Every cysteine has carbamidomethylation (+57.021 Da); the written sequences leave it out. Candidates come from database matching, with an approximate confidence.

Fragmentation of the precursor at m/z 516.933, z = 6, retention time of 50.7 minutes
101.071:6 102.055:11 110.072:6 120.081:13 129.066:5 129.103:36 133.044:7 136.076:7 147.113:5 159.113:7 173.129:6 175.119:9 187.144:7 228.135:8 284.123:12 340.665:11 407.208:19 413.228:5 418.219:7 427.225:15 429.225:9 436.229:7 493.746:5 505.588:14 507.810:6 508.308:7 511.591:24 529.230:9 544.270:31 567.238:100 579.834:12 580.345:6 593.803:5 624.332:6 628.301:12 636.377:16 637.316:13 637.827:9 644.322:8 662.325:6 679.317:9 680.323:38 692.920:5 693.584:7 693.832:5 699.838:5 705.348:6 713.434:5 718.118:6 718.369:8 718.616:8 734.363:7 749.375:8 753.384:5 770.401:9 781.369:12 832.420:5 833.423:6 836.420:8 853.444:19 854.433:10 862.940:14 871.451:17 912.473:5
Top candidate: AGVVGRQDISDVARNEGVSVTETKVGCHR (prob. 90%)
Modified residues: only the fixed ones
Elemental formula: C126H214N44O45S
Theoretical neutral mass: 3095.5530 Da
Explained intensity: 24%
Bonds covered: 13 of 28
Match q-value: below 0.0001
Neutral mass: 3095.554 Da
Order not fixed by the main ion series: A1-G2, V4-I9, D11-G17, T23-K24, G26-H28
Annotation:
101.071 6 a2
102.055 11 E immonium
110.072 6 H immonium
120.081 13 ?
129.066 5 b2
129.103 36 ?
133.044 7 C(cam) immonium
136.076 7 ?
147.113 5 ?
159.113 7 ?
173.129 6 ?
175.119 9 y1
187.144 7 ?
228.135 8 b3
284.123 12 ?
340.665 11 ?
407.208 19 ?
413.228 5 ?
418.219 7 ?
427.225 15 ?
429.225 9 y7++
436.229 7 ?
493.746 5 y8++
505.588 14 ?
507.810 6 ?
508.308 7 ?
511.591 24 ?
529.230 9 y4
544.270 31 y9++
567.238 100 ?
579.834 12 ?
580.345 6 ?
593.803 5 y10++
624.332 6 ?
628.301 12 y5
636.377 16 ?
637.316 13 y11++
637.827 9 ?
644.322 8 ?
662.325 6 ?
679.317 9 ?
680.323 38 ?
692.920 5 ?
693.584 7 ?
693.832 5 ?
699.838 5 ?
705.348 6 y19+++
713.434 5 ?
718.118 6 ?
718.369 8 ?
718.616 8 ?
734.363 7 y20+++
749.375 8 ?
753.384 5 ?
770.401 9 ?
781.369 12 ?
832.420 5 ?
833.423 6 ?
836.420 8 ?
853.444 19 ?
854.433 10 b17-NH3++
862.940 14 b17++
871.451 17 ?
912.473 5 b18++

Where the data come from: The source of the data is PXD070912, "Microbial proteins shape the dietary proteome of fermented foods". Sample conditions: material: tempeh; extract: SDS lysate, S-Trap tryptic peptides. Cleaved with trypsin. Mass spectrometer: Orbitrap Exploris 480. Fragmentation method: HCD.